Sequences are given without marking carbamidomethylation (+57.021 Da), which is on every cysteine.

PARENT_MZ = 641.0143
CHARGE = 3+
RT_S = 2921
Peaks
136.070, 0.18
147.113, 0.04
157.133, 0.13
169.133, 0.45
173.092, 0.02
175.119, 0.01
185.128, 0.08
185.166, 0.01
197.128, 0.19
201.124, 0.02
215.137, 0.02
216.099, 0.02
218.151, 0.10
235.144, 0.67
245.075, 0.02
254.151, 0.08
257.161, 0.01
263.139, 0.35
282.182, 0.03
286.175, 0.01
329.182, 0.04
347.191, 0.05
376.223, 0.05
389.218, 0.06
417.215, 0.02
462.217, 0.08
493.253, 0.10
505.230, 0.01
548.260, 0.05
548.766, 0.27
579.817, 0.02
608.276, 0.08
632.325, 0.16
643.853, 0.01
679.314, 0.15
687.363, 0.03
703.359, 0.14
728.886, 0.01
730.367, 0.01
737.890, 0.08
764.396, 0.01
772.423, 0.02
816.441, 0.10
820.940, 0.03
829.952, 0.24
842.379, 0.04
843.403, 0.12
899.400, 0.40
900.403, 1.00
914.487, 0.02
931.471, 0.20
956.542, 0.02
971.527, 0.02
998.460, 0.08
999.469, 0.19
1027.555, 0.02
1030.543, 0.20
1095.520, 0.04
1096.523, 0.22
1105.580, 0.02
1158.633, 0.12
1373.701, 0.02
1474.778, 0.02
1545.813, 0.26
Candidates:
  YVIATSQKVDLAGIDEAK (99%)
Elemental formula: C85H141N21O29
Mass error: +0.3 ppm
Matched intensity: 47%
Peak identities: 147.113: y1; 157.133: int. IA-CO; 173.092: int. AT; 185.128: int. IA; 201.124: y2-NH3; 216.099: int. SQ; 218.151: y2; 235.144: a2; 245.075: int. DE; 257.161: int. QK; 263.139: b2; 286.175: int. IAT; 329.182: y3-H2O; 347.191: y3; 376.223: b3; 462.217: y4; 579.817: y11^2+; 632.325: y6; 643.853: y12^2+; 687.363: y13^2+; 703.359: y7; 728.886: y14-H2O^2+; 737.890: y14^2+; 764.396: y15-H2O^2+; 816.441: y8; 820.940: y16-H2O^2+; 829.952: y16^2+; 931.471: y9; 1030.543: y10; 1105.580: b10; 1158.633: y11; 1373.701: y13; 1474.778: y14; 1545.813: y15

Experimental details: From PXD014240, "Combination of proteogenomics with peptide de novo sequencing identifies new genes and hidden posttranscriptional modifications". Organism of origin: Sordaria macrospora. Conditions of this sample: strain: R19027 (wild type); genotype: wild type; genome: PRJNA391581; material: mycelium; time: 7 days; medium: BMM liquid medium; method: trypsin digestion, pH 8. Protein digestion was performed with trypsin.